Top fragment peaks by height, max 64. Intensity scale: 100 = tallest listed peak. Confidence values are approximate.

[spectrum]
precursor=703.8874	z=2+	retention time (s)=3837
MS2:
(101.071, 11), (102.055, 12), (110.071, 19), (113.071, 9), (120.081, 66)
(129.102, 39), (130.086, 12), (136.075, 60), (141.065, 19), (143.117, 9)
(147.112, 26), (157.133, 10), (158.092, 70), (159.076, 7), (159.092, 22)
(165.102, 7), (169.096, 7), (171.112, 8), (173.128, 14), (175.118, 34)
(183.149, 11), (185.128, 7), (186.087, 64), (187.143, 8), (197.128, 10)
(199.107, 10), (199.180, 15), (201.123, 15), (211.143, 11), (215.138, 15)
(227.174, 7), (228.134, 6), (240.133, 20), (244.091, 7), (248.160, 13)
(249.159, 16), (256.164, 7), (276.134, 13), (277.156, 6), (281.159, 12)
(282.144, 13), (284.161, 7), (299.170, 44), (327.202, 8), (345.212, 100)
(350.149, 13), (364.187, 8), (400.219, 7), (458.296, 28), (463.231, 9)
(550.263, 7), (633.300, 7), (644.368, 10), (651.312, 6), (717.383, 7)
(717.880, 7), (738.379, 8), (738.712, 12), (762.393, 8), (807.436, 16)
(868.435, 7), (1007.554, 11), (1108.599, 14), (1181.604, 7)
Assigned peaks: 147.112 y(1) +K, 248.160 y(2) +T, 345.212 y(3) +P, 458.296 y(4) +L, 644.368 y(5) +W, 807.436 y(6) +Y, 1007.554 y(8) +SI, 1108.599 y(9) +T, 186.087 b(2) +NA, 299.170 b(3) +L, 400.219 b(4) +T, 129.102 y(1)-H2O, 130.086 y(1)-NH3, 327.202 y(3)-H2O, 281.159 b(3)-H2O, 282.144 b(3)-NH3, 158.092 a(2), 157.133 int. AL-CO, 171.112 int. PT-CO, 173.128 int. SI-CO, 183.149 int. LP-CO, 185.128 int. AL, 187.143 int. LT-CO, 197.128 int. LT-H2O, 199.107 int. PT, 201.123 int. SI, 211.143 int. LP, 215.138 int. LT, 249.159 int. IY-CO, 277.156 int. IY, 350.149 int. YW, 364.187 int. SIY, 463.231 int. IYW, 550.263 int. SIYW, 136.075 imm Y, 159.092 imm W
Top candidate: NALTSIYWLPTK
ID confidence: secure
Alternatives: n/a
Chemical formula: C67H103N15O18; Intensity explained: 68%; From protein: DUF985 domain-containing protein (PHATRDRAFT_49552, B7GB07); Residues: 76-87; Organism: Phaeodactylum tricornutum; Residues the ladder does not order: N1-A2, S5-I6

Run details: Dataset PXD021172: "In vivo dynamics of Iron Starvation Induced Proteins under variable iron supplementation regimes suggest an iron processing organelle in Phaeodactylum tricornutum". Taxonomy: Phaeodactylum tricornutum. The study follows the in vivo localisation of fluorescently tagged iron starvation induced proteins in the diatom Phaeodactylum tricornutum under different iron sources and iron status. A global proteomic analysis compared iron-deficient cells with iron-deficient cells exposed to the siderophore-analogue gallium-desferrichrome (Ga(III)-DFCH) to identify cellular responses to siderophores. Experimental condition: material: cells. The digesting enzyme was trypsin. Acquisition instrument: Q Exactive Plus.